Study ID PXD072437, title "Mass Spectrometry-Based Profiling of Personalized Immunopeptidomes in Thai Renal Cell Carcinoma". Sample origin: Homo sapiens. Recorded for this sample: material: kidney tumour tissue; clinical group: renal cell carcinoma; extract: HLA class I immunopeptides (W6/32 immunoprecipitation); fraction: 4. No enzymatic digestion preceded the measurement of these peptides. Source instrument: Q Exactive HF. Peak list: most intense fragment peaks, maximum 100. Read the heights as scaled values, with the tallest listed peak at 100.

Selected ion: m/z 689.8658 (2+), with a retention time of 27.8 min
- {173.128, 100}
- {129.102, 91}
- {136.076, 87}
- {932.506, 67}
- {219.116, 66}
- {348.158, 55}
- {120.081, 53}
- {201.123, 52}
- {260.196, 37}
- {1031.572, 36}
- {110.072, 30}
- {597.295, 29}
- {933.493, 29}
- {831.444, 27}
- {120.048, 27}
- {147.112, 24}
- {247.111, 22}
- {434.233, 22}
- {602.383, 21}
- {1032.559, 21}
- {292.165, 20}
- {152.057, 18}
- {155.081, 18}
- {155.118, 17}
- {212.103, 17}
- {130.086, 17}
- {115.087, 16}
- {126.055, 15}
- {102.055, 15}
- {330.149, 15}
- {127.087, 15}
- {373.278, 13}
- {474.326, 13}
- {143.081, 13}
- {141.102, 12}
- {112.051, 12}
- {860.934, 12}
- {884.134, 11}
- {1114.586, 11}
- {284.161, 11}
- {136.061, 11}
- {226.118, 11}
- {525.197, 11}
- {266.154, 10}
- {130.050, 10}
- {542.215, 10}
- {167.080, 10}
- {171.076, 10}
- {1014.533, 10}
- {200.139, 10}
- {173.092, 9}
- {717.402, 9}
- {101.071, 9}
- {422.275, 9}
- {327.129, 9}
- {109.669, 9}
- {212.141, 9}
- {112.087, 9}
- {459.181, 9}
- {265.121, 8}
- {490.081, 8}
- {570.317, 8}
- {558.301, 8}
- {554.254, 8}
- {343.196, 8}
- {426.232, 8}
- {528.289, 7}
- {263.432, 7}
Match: SLM[Oxidation]VTNDGATILK (99%)
Elemental formula: C58H103N15O21S
Theoretical neutral mass: 1377.7174 Da
Error: -0.2 ppm
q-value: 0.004
Species: Homo sapiens
Order not fixed by the main ion series: S1-L2, G8-A9
Assignments: 173.128 a2, 129.102 y1-H2O, 932.506 y9, 348.158 b3, 201.123 b2, 260.196 y2, 1031.572 y10, 831.444 y8, 147.112 y1, 602.383 y6, 130.086 y1-NH3, 330.149 b3-H2O, 373.278 y3, 474.326 y4, 284.161 b3-CH4SO, 1014.533 y10-NH3, 717.402 y7, 343.196 int GATI